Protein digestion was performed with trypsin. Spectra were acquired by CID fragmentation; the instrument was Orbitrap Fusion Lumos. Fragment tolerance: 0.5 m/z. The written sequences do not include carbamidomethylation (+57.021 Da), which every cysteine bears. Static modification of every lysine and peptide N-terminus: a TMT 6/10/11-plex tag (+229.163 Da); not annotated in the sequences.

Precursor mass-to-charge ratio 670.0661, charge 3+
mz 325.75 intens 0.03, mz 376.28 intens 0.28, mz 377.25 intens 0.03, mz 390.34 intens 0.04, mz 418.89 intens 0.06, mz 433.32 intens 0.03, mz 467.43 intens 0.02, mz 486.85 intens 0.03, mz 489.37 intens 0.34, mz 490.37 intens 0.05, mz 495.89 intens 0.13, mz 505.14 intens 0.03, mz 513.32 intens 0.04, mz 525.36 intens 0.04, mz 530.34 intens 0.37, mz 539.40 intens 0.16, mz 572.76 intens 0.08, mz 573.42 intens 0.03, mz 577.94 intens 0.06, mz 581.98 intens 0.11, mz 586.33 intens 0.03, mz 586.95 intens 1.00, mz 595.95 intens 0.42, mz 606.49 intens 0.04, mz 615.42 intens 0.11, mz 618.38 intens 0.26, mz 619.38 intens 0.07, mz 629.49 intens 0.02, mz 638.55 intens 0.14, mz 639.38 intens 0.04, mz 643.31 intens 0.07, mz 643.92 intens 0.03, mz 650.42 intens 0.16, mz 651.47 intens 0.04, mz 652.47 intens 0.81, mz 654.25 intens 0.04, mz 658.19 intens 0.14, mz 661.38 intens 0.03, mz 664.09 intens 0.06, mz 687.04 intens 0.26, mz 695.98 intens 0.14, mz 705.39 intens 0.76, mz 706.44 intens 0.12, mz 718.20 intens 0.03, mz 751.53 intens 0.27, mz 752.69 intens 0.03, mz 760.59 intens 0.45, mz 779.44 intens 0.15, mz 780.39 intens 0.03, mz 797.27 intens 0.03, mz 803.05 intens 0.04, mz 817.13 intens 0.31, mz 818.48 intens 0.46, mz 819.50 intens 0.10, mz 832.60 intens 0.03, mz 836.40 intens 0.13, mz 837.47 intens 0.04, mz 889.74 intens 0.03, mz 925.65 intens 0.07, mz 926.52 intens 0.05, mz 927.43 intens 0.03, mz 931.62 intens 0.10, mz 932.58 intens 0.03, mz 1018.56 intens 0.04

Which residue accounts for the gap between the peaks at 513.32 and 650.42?
The interval measures 137.10 and matches histidine (H), residue mass 137.06.

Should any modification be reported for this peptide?
Nope.

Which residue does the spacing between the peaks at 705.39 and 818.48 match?
gap=113.09; residue=leucine or isoleucine (L/I); residue mass=113.08

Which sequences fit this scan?
1) LIGHEGPGSLLSELK 0.99

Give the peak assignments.
376.28 = y(1), 489.37 = y(2), 618.38 = y(3), 705.39 = y(4), 818.48 = y(5), 931.62 = y(6), 1018.56 = y(7), 586.95 = y(9)++, 615.42 = y(10)++, 513.32 = b(3), 650.42 = b(4), 779.44 = b(5), 836.40 = b(6), 467.43 = b(7)++, 495.89 = b(8)++, 539.40 = b(9)++, 595.95 = b(10)++, 652.47 = b(11)++, 695.98 = b(12)++, 760.59 = b(13)++, 817.13 = b(14)++, 530.34 = b(9)-H2O++, 687.04 = b(12)-H2O++, 751.53 = b(13)-H2O++ or a(5), 377.25 = y(1) iso1, 490.37 = y(2) iso1, 619.38 = y(3) iso1, 651.47 = b(4) iso1, 706.44 = y(4) iso1, 780.39 = b(5) iso1, 819.50 = y(5) iso1, 837.47 = b(6) iso1, 932.58 = y(6) iso1

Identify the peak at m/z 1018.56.
The annotation at m/z 1018.56 is y(7), which stands for the last 7 residues (SLLSELK), charge 1+.

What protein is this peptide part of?
Insulin-degrading enzyme (IDE, P14735), residues 337 to 351.

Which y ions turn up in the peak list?
y1, y2, y3, y4, y5, y6, y7, y9 and y10.